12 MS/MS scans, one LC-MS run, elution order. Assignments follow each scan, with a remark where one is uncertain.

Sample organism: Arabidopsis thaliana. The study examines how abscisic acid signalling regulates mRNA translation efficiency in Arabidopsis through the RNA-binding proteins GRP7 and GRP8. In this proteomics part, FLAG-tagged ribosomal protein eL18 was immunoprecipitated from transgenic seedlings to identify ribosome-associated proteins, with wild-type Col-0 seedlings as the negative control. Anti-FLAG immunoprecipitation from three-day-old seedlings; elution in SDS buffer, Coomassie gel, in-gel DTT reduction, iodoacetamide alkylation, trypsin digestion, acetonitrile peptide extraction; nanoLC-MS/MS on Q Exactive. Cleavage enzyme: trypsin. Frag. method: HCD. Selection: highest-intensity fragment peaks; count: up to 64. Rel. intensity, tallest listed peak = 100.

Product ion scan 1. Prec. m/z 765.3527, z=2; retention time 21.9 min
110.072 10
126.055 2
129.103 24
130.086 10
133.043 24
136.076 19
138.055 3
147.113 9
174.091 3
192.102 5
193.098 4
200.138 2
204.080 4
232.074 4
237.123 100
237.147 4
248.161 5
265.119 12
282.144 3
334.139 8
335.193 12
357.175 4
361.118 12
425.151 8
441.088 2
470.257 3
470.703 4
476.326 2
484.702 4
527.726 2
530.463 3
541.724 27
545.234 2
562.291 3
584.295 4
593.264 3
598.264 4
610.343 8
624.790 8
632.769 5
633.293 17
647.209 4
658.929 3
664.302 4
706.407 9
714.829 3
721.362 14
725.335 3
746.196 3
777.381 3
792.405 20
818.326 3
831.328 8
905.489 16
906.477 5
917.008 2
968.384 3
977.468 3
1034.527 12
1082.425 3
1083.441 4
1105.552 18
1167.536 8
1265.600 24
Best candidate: TYC[Carbamidomethyl]AEIAHNISTK with a sodium ion in place of a proton (+21.982 Da) (unlocalised) (prob. 90%)
Interpreted peaks: 110.072 immonium H, 129.103 y1-H2O, 130.086 y1-NH3, 133.043 immonium C(cam), 136.076 immonium Y, 147.113 y1, 204.080 internal C[Carbamidomethyl]A-CO, 232.074 internal C[Carbamidomethyl]A, 237.123 a2, 248.161 y2, 265.119 b2, 335.193 y3, 425.151 b3, 484.702 b8^2+, 541.724 b9^2+, 598.264 b10^2+, 624.790 y11-NH3^2+, 632.769 b11-H2O^2+, 633.293 y11^2+, 647.209 b5, 714.829 y12^2+, 831.328 b7, 968.384 b8, 1034.527 y9, 1082.425 b9, 1105.552 y10, 1265.600 y11

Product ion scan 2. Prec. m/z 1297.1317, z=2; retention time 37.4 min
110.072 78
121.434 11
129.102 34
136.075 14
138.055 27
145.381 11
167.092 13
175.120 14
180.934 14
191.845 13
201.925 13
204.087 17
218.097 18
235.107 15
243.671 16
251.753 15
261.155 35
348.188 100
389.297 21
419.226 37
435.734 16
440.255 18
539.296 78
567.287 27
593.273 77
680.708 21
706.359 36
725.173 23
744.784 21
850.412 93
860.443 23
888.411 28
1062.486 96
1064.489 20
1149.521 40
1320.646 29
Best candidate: STLAGHTGYVSTVAVSPDGSLC[Propionamide]ASGGK (prob. 40%)
Interpreted peaks: 110.072 immonium H, 129.102 y1-H2O, 136.075 immonium Y, 261.155 y3, 348.188 y4, 419.226 y5, 539.296 a6, 567.287 b6, 593.273 y6, 706.359 y7, 850.412 y9, 888.411 b9, 1062.486 y11, 1149.521 y12

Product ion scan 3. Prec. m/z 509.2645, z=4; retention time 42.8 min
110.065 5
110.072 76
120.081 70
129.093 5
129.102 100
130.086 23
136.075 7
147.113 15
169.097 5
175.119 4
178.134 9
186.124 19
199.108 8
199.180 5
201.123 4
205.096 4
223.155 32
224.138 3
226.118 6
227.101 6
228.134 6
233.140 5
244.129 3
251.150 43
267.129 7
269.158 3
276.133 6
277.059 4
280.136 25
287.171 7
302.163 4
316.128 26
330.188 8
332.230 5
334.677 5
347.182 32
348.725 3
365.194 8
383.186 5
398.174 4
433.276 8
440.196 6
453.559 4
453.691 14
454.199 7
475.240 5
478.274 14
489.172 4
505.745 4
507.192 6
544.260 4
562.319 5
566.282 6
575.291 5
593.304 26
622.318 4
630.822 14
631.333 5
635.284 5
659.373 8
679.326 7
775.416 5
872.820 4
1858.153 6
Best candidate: HLNLDFQLIKDPETGKK + a calcium ion in place of two protons (+37.947 Da) (site open) (prob. 90%)
Interpreted peaks: 110.072 immonium H, 120.081 immonium F, 129.102 y1-H2O, 130.086 y1-NH3, 147.113 y1, 186.124 internal GK, 199.108 internal PE-CO, 223.155 a2, 227.101 internal PE, 228.134 internal LN, 233.140 b2-H2O, 244.129 internal KD, 251.150 b2, 276.133 internal FQ, 287.171 internal TGK, 316.128 b5^2+, 330.188 y6^2+, 332.230 y3, 347.182 b3-H2O, 365.194 b3, 433.276 y4, 453.691 b7^2+, 478.274 b4, 562.319 y5, 622.318 b10-NH3^2+, 630.822 b10^2+, 659.373 y6, 679.326 b11-H2O^2+

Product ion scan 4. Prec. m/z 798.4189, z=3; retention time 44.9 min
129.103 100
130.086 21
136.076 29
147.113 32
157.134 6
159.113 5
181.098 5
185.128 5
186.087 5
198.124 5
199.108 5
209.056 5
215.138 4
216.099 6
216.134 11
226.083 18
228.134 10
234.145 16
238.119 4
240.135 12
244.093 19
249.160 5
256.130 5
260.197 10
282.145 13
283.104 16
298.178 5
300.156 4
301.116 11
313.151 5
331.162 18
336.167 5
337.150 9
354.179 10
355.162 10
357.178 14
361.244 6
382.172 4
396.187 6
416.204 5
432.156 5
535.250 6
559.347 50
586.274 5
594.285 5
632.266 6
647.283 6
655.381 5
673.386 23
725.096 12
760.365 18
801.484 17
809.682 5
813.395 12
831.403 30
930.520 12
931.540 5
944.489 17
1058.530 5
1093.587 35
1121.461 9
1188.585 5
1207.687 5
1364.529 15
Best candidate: KSN[Deamidated]GQMLAINEIYEKNPTTIK (prob. 95%)
Intensity explained: 76%
Interpreted peaks: 129.103 y1-H2O, 130.086 y1-NH3, 136.076 immonium Y, 147.113 y1, 157.134 internal LA-CO, 185.128 internal LA, 186.087 internal GQ, 198.124 b2-H2O, 199.108 b2-NH3, 215.138 internal TI, 216.099 internal NE-CO, 216.134 b2, 226.083 internal NE-H2O, 228.134 internal IN, 244.093 internal NE, 260.197 y2, 282.145 internal PTT-H2O, 300.156 internal PTT, 301.116 internal N[Deamidated]GQ, 313.151 b3-H2O, 331.162 b3, 357.178 internal INE, 361.244 y3, 416.204 b8^2+, 432.156 internal N[Deamidated]GQM, 535.250 internal YEKN, 559.347 y5, 594.285 b11^2+, 647.283 b6, 655.381 y6-H2O, 673.386 y6, 760.365 b7, 801.484 y7, 813.395 b8-H2O, 831.403 b8, 930.520 y8, 944.489 b9, 1058.530 b10, 1093.587 y9

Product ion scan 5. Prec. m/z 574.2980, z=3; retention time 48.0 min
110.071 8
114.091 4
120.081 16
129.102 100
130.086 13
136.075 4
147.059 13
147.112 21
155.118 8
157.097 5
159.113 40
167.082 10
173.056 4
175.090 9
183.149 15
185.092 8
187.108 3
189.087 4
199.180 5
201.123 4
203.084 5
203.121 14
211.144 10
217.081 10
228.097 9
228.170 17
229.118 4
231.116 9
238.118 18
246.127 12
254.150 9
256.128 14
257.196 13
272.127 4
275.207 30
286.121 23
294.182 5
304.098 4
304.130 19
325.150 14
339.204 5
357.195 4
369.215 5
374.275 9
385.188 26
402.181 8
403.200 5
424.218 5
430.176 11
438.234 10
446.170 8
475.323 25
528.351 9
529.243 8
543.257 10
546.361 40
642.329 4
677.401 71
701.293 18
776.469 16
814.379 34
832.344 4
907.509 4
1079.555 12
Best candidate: LPSAC[Propionamide]VGDMVMATVKK (prob. 70%)
Interpreted peaks: 129.102 y1-H2O, 130.086 y1-NH3, 147.112 y1, 183.149 a2, 211.144 b2, 238.118 internal PSA-H2O, 256.128 internal PSA, 257.196 y2-H2O, 275.207 y2, 286.121 internal MAT-H2O, 304.098 internal GDM, 304.130 internal MAT, 339.204 y6^2+, 369.215 b4, 374.275 y3, 402.181 internal AC[Propionamide]VG, 403.200 internal VMAT, 430.176 internal PSAC[Propionamide], 446.170 internal C[Propionamide]VGD, 475.323 y4, 528.351 y5-H2O, 529.243 internal PSAC[Propionamide]V, 543.257 b5, 546.361 y5, 642.329 b6, 677.401 y6, 776.469 y7, 814.379 b8, 907.509 y8, 1079.555 y10

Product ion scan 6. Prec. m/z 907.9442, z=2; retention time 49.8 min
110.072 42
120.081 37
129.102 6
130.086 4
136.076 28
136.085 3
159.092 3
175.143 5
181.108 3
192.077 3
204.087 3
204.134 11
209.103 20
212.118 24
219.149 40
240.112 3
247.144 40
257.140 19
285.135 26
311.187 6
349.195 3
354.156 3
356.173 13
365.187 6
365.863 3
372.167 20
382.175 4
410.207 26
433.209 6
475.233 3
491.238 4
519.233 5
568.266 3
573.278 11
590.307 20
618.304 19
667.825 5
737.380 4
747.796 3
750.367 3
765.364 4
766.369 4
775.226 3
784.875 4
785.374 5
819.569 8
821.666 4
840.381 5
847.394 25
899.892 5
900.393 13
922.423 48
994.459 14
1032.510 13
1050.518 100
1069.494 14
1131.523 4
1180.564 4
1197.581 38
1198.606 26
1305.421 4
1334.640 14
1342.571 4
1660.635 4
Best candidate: FVYAHFPINASIGGDGK plus a sodium ion in place of a proton (+21.982 Da), site not determined (prob. 90%)
Interpreted peaks: 110.072 immonium H, 120.081 immonium F, 129.102 y1-H2O, 130.086 y1-NH3, 136.076 immonium Y, 181.108 internal AH-CO, 204.134 y2, 209.103 internal AH, 219.149 a2, 247.144 b2, 257.140 internal HF-CO, 285.135 internal HF, 356.173 internal AHF, 372.167 internal YAH, 410.207 b3, 519.233 internal YAHF, 568.266 y6, 590.307 a5, 618.304 b5, 667.825 y13^2+, 737.380 a6, 765.364 b6, 784.875 y15^2+, 785.374 y15^2+ isotope, 840.381 y9, 1032.510 y11-H2O, 1050.518 y11, 1180.564 y12-NH3, 1197.581 y12, 1334.640 y13

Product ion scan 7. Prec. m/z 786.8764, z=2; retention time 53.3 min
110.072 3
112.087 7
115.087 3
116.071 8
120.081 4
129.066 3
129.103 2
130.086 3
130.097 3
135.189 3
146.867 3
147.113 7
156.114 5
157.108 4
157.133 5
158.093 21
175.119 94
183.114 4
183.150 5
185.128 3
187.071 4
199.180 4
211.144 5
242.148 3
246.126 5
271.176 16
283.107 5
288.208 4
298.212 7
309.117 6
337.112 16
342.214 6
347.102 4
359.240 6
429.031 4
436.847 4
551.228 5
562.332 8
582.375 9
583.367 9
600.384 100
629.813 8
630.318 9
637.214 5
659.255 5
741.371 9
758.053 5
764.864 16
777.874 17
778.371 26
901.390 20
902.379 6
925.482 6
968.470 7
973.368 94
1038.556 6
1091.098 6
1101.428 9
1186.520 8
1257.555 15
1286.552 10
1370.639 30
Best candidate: AGGEC[Carbamidomethyl]LTFDQLALR with a sodium ion in place of a proton (+21.982 Da) (unlocalised) (prob. 90%)
Interpreted peaks: 112.087 immonium R-NH3, 120.081 immonium F, 129.066 b2, 157.108 y1-H2O, 157.133 internal LA-CO, 158.093 a3, 175.119 y1, 185.128 internal LA, 271.176 y2-NH3, 298.212 internal LAL, 309.117 a4, 337.112 b4, 342.214 y3-NH3, 359.240 y3, 600.384 y5, 777.874 precursor-H2O^2+, 778.371 precursor-NH3^2+, 973.368 b9, 1101.428 b10, 1370.639 y11-NH3

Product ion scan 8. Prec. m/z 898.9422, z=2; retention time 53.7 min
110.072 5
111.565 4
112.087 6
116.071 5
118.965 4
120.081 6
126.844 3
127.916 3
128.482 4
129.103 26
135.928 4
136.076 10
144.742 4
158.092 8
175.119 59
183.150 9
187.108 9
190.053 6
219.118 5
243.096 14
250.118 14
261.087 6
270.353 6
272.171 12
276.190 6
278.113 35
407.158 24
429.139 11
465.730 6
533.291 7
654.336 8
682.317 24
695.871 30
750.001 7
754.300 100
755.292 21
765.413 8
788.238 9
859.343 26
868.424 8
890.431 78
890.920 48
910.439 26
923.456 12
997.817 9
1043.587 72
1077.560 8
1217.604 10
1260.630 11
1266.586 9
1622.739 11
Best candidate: no reliable match

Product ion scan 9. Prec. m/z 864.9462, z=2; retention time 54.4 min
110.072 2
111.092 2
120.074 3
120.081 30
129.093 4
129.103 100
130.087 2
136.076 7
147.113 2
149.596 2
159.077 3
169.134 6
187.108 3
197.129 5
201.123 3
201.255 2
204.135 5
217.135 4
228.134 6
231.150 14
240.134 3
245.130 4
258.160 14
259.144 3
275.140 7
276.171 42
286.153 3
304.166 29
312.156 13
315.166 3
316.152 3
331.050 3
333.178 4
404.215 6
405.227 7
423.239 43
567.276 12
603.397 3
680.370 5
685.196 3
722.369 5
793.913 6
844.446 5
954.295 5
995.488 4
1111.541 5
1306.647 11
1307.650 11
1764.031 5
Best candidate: FKFPVDSVELYAE[Carbamidomethyl]K (prob. 75%)
Interpreted peaks: 120.081 immonium F, 129.103 y1-H2O, 130.087 y1-NH3, 136.076 immonium Y, 147.113 y1, 169.134 internal PV-CO, 187.108 internal SV, 197.129 internal PV, 217.135 internal FP-CO, 245.130 internal FP, 258.160 b2-H2O, 259.144 b2-NH3, 276.171 b2, 312.156 internal PVD, 315.166 y2-H2O, 316.152 y2-NH3, 333.178 y2, 404.215 y3, 405.227 b3-H2O, 423.239 b3, 567.276 y4, 680.370 y5, 995.488 y8, 1306.647 y11, 1307.650 b11-H2O

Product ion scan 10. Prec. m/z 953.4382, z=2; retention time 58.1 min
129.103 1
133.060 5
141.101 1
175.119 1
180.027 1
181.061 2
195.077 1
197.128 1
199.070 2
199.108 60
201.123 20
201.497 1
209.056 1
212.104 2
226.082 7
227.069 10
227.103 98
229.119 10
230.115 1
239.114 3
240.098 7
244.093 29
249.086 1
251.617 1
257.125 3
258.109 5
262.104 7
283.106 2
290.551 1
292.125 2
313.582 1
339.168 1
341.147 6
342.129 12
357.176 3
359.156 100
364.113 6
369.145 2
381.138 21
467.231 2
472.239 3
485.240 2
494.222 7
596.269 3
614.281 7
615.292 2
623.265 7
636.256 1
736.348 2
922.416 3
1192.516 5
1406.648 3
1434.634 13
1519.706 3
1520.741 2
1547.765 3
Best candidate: DLQQEIQEGEIEIPEN and a sodium ion in place of a proton (+21.982 Da), position not fixed by the fragments (prob. 90%)
Interpreted peaks: 133.060 y1, 199.108 internal PE-CO, 201.123 a2, 227.103 internal PE, 229.119 b2, 230.115 internal QE-CO, 240.098 internal QE-H2O, 244.093 y2-H2O, 257.125 internal QQ, 258.109 internal QE, 262.104 y2, 339.168 b3-H2O, 341.147 y3-H2O, 342.129 y3-NH3, 357.176 b3, 359.156 y3, 467.231 b4-H2O, 472.239 y4, 485.240 b4, 596.269 b5-H2O, 614.281 b5, 623.265 y5, 736.348 y6, 922.416 y8, 1406.648 a12, 1434.634 b12

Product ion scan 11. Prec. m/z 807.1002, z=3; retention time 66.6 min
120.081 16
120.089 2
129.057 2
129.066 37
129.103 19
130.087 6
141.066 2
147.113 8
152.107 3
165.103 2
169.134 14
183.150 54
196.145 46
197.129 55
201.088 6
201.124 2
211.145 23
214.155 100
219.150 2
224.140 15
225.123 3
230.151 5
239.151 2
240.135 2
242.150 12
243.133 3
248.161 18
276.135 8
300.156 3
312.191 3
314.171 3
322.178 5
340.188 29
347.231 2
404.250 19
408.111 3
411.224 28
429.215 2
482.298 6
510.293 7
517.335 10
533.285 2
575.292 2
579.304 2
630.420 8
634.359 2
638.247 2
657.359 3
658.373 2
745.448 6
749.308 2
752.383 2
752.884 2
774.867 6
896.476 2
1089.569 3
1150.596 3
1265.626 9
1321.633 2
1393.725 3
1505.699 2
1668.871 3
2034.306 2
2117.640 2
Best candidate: QIPIEAVFQKDEM[Dioxidation]IDIIGVTK (prob. 90%)
Intensity explained: 53%
Interpreted peaks: 120.081 immonium F, 129.103 y1-H2O, 130.087 y1-NH3, 147.113 y1, 214.155 a2, 224.140 b2-H2O, 225.123 b2-NH3, 230.151 y2-H2O, 242.150 b2, 248.161 y2, 300.156 internal EAV, 314.171 internal IEA, 322.178 b3-NH3, 340.188 internal PIE, 347.231 y3, 404.250 y4, 411.224 internal PIEA, 510.293 internal PIEAV, 517.335 y5, 630.420 y6, 634.359 b6-H2O, 657.359 internal PIEAVF, 745.448 y7, 752.383 y13-H2O^2+, 752.884 y13-NH3^2+, 1089.569 y19^2+, 1150.596 y10, 1265.626 y11, 1393.725 y12, 1668.871 y14

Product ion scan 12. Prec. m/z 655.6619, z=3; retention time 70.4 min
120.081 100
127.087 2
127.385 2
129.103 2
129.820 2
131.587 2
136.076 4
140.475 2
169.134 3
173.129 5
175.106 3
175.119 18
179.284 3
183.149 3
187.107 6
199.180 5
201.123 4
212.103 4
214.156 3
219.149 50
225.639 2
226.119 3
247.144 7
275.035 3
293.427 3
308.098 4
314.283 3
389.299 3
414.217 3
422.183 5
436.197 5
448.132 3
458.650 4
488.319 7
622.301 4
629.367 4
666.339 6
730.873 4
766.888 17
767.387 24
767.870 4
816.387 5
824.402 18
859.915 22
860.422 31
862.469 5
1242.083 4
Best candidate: unassigned